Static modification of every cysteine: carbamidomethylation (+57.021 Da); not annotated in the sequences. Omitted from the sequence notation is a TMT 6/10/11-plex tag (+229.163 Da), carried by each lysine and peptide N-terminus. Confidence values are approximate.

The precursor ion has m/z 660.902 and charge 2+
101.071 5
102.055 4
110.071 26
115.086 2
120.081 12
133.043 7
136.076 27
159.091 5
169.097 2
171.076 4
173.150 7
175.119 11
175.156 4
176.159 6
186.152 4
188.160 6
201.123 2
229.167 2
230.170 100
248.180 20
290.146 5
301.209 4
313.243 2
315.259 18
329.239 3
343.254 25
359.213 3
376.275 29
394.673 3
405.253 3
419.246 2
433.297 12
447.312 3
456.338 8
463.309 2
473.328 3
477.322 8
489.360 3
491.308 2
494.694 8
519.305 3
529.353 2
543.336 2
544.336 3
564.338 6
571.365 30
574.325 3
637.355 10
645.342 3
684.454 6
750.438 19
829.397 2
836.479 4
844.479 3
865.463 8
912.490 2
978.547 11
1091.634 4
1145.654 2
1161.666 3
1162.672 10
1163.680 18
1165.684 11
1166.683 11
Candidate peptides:
- LLDLNM[Oxidation]K (secure)
Modifications: oxidation on M6; Formula: C53[13C]8H107N11[15N]2O16S; Explained intensity: 45%; Measured neutral mass: 1319.789 Da
Peak assignments: intact tag at 230.170; a1+ at 315.259; b1+ at 343.254; y1+ at 376.275; b2+ at 456.338; b3+ at 571.365; y3+ at 637.355; b4+ at 684.454; y4+ at 750.438; y5+ at 865.463; y6+ at 978.547

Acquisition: Source organism: Bos taurus. The sample: material: serum; time: 12-24 h after calving; mixed groups: retained placenta and physiologic puerperium samples plus pooled internal standard. Peptides were produced with trypsin as the protease. Mass spectrometer: Q Exactive.